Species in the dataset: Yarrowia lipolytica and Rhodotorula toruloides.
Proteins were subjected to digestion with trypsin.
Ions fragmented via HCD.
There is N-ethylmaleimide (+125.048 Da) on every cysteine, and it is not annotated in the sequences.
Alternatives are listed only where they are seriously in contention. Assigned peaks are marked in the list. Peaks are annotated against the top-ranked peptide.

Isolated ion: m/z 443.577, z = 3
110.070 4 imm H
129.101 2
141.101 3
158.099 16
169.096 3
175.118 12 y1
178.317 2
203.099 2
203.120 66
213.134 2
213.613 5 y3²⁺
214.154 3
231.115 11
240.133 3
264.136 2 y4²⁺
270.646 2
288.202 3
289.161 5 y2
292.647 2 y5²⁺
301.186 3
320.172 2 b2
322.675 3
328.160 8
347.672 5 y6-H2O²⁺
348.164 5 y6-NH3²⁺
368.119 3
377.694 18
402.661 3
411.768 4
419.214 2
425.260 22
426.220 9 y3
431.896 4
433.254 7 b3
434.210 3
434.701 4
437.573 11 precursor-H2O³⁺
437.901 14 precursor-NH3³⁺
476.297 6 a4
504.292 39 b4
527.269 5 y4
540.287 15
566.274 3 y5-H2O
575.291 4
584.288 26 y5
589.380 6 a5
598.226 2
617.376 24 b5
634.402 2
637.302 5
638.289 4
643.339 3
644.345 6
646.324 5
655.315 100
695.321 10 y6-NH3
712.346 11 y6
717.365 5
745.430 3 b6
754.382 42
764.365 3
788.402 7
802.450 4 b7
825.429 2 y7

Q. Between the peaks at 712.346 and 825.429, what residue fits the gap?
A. For a gap of 113.083, the match is leucine or isoleucine (L/I), with residue mass 113.084.

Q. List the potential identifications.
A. RYIALQGTHNR
Est. probability: 0.99

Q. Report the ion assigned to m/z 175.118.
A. m/z 175.118 is labelled y1, which refers to the last residue (R), charge 1+.